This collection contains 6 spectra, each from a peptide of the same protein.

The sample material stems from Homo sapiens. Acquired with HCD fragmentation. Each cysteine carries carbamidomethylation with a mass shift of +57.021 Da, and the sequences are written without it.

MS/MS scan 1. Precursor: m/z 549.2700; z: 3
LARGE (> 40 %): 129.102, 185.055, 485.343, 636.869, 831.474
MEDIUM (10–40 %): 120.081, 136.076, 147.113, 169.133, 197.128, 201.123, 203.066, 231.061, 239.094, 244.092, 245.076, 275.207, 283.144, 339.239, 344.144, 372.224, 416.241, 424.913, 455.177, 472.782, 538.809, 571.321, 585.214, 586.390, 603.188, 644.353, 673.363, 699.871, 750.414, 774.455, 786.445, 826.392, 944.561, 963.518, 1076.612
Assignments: 129.10 is y(1)-H2O, 147.11 is y(1), 203.07 is a(2), 231.06 is b(2), 244.09 is internal DQ, 245.08 is internal DE, 275.21 is y(2), 339.24 is internal PLK, 344.14 is internal DEV, 416.24 is y(8)²⁺, 472.78 is y(9)²⁺, 485.34 is y(4), 586.39 is y(5), 603.19 is b(5), 644.35 is y(12)²⁺, 699.87 is y(13)-NH3²⁺, 774.46 is y(7), 831.47 is y(8), 944.56 is y(9)
Match: DDQDEVLGGMTPLKK, 0.90

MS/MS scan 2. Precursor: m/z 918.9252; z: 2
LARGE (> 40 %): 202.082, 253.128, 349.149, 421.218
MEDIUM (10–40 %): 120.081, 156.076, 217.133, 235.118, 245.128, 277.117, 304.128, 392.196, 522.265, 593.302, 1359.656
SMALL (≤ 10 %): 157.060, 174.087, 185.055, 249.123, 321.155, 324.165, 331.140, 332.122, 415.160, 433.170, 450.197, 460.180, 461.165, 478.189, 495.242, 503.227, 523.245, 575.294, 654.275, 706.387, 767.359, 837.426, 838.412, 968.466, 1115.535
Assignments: 120.08 is immonium F, 156.08 is y(1), 174.09 is a(2), 185.06 is b(2)-NH3, 202.08 is b(2), 217.13 is internal PF-CO, 235.12 is y(2)-H2O, 245.13 is internal PF, 249.12 is internal FE-CO, 253.13 is y(2), 277.12 is internal FE, 321.16 is a(3), 324.17 is y(3), 331.14 is b(3)-H2O, 332.12 is b(3)-NH3, 349.15 is b(3), 392.20 is internal PFF, 421.22 is y(4), 450.20 is a(4), 460.18 is b(4)-H2O, 461.17 is b(4)-NH3, 478.19 is b(4), 522.27 is y(5), 575.29 is y(6)-H2O, 593.30 is y(6), 654.28 is internal PFFMM, 706.39 is y(7), 767.36 is internal PFFMMI, 837.43 is y(8), 968.47 is y(9), 1115.54 is y(10), 1359.66 is y(12)
Match: SNFEPFFMMIATPAPH, 0.99

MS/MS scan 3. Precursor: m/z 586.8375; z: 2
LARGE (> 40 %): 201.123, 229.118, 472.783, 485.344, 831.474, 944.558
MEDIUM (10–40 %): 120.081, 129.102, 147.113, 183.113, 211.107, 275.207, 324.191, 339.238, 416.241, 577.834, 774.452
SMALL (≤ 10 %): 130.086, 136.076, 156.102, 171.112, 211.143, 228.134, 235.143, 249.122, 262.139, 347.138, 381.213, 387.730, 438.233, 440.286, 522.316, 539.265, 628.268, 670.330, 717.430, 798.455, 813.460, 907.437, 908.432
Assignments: 129.10 is y(1)-H2O, 130.09 is y(1)-NH3, 147.11 is y(1), 171.11 is internal LG, 201.12 is a(2), 211.11 is b(2)-H2O, 211.14 is internal PL, 228.13 is internal LGG, 229.12 is b(2), 275.21 is y(2), 324.19 is b(3)-H2O, 339.24 is internal PLK, 347.14 is internal GGMT, 381.21 is b(4)-H2O, 387.73 is y(7)²⁺, 416.24 is y(8)²⁺, 438.23 is b(5)-H2O, 440.29 is internal TPLK, 472.78 is y(9)²⁺, 485.34 is y(4), 522.32 is y(10)²⁺, 577.83 is parent-H2O²⁺, 717.43 is y(6), 774.45 is y(7), 813.46 is y(8)-H2O, 831.47 is y(8), 944.56 is y(9)
Match: EVLGGMTPLKK, 0.99

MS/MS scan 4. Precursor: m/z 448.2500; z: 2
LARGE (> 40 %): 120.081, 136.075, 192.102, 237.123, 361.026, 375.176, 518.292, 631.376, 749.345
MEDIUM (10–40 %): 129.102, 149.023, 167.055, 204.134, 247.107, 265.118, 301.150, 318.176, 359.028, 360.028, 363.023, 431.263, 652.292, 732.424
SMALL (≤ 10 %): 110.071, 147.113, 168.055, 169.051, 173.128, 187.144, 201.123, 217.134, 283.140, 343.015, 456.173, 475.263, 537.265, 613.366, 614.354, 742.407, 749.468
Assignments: 129.10 is y(1)-H2O, 136.08 is immonium Y, 147.11 is y(1), 173.13 is internal LS-CO, 201.12 is internal LS, 204.13 is y(2), 237.12 is a(2), 247.11 is b(2)-H2O, 265.12 is b(2), 301.15 is y(3)-NH3, 318.18 is y(3), 431.26 is y(4), 518.29 is y(5), 613.37 is y(6)-H2O, 614.35 is y(6)-NH3, 631.38 is y(6), 732.42 is y(7)
Match: YTLSINGK, 0.90

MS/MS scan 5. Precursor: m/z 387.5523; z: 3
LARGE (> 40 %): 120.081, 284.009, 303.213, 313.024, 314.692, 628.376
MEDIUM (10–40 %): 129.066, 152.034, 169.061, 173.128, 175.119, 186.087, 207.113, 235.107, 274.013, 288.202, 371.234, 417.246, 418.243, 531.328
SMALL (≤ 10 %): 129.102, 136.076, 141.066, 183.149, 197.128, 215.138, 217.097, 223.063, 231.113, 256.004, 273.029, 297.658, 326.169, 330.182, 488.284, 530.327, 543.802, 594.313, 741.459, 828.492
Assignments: 120.08 is immonium F, 169.06 is b(2)-NH3, 175.12 is y(1), 186.09 is b(2), 207.11 is internal FS-CO, 217.10 is internal FS-H2O, 235.11 is internal FS, 303.21 is y(2), 314.69 is y(5)²⁺, 326.17 is internal PID, 371.23 is y(6)²⁺, 418.24 is y(3), 488.28 is y(8)²⁺, 531.33 is y(4), 543.80 is y(9)-NH3²⁺, 628.38 is y(5), 741.46 is y(6), 828.49 is y(7)
Match: GQFSLPIDKR, 0.99

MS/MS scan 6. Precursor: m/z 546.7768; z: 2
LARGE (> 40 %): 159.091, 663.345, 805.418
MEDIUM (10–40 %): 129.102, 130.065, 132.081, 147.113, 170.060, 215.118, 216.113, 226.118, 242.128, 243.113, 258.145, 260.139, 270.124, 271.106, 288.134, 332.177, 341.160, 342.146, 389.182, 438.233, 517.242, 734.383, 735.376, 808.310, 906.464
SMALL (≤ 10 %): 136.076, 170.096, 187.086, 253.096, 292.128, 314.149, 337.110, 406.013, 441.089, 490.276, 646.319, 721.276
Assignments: 129.10 is y(1)-H2O, 136.08 is immonium Y, 147.11 is y(1), 159.09 is immonium W, 226.12 is internal PQ, 258.15 is y(2)-NH3, 260.14 is a(2), 270.12 is b(2)-H2O, 288.13 is b(2), 292.13 is internal QY, 332.18 is y(5)²⁺, 341.16 is b(3)-H2O, 389.18 is internal PQY, 438.23 is y(3), 517.24 is internal PQYQ, 646.32 is y(5)-NH3, 663.35 is y(5), 734.38 is y(6), 805.42 is y(7), 906.46 is y(8)
Match: WTAAPQYQK, 0.99

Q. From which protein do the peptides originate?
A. N-acetylglucosamine-6-sulfatase (GNS, P15586).

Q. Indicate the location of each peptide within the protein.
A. DDQDEVLGGMTPLKK (55-69), EVLGGMTPLKK (59-69), YTLSINGK (184-191), SNFEPFFMMIATPAPH (220-235), WTAAPQYQK (238-246), GQFSLPIDKR (332-341).

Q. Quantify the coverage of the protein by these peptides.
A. covered=58; length=552 residues; coverage=11%